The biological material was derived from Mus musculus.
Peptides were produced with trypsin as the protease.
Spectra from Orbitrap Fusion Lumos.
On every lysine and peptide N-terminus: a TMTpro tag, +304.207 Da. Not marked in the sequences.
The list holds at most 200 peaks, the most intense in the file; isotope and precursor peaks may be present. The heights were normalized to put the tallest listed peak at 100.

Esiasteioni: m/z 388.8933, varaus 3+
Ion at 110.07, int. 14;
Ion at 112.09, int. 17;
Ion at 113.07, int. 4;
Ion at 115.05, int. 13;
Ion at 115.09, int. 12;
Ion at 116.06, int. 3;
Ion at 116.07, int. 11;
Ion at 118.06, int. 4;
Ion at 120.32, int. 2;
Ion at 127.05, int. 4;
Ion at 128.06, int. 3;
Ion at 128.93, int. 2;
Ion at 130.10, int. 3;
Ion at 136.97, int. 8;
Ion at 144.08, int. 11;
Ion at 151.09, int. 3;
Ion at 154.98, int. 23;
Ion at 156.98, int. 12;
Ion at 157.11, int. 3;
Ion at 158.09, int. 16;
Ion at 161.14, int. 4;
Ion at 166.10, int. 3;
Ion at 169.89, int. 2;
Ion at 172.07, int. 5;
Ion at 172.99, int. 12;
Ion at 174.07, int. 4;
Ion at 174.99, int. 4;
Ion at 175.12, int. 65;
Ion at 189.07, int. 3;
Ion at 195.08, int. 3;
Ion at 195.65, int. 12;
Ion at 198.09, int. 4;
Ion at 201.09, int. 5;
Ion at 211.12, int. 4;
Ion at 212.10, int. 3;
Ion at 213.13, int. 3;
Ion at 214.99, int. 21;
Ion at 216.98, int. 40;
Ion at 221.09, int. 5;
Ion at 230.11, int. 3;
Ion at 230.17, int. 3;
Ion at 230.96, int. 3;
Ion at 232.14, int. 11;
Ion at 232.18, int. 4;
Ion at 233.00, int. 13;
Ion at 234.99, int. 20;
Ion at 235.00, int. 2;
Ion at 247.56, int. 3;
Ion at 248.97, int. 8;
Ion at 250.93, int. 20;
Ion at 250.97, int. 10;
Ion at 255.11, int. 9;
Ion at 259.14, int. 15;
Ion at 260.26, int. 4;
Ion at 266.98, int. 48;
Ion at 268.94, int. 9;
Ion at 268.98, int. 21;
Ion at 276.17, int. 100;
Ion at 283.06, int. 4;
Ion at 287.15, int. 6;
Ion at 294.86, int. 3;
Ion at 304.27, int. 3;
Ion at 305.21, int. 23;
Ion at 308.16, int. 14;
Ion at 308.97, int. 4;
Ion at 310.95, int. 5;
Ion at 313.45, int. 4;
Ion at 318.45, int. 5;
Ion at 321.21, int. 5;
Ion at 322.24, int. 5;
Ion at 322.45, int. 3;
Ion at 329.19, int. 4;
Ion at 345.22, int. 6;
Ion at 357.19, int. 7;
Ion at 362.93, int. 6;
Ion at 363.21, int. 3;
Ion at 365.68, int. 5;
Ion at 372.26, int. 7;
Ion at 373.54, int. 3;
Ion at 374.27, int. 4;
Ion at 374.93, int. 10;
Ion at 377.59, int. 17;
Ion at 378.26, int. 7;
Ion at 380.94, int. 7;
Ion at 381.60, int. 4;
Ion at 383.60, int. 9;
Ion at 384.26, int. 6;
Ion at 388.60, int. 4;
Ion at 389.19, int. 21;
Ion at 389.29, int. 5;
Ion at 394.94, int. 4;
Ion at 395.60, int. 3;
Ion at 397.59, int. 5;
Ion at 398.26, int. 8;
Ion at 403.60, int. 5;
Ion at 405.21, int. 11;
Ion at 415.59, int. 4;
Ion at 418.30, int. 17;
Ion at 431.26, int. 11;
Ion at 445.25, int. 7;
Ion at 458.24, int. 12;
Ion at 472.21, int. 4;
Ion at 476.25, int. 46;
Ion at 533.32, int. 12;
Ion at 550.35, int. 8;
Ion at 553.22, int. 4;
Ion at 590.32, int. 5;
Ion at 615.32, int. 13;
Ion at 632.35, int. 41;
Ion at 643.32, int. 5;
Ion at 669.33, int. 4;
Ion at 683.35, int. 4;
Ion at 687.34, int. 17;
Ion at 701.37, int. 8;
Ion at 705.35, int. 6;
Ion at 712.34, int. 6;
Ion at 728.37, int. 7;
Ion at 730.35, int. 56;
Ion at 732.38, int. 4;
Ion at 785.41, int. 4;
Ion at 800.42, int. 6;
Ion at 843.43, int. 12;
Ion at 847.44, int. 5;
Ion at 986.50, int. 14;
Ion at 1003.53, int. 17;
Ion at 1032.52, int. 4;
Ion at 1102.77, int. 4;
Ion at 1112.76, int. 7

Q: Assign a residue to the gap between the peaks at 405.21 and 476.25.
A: The gap amounts to 71.04; the matching residue is alanine (A) at residue mass 71.04.

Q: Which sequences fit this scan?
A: IDRAETR
Assignment confidence: 0.99
Runners-up: n/a

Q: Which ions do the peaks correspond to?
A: 112.09 -> imm. R-NH3, 157.11 -> y1-H2O, 158.09 -> y1-NH3, 175.12 -> y1, 230.11 -> y4-NH3 2+, 259.14 -> y2-NH3, 276.17 -> y2, 305.21 -> tag ion, 308.16 -> y5-NH3 2+, 345.22 -> b3 2+, 357.19 -> int RAE, 365.68 -> y6-NH3 2+, 405.21 -> y3, 418.30 -> b1, 445.25 -> b5 2+, 458.24 -> y4-H2O, 472.21 -> int DRAE, 476.25 -> y4, 533.32 -> b2, 615.32 -> y5-NH3, 632.35 -> y5, 730.35 -> y6-NH3

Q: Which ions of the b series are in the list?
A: b1, b2, b3 and b5.

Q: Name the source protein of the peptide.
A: PDZ and LIM domain protein 3 (Pdlim3, O70209), residues 80 to 86.

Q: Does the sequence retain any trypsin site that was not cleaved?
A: The missed-cleavage count is 1, with no cut after R3.

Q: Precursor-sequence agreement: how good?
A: Referenced to the computed m/z of 388.8934, the error is -0.2 ppm.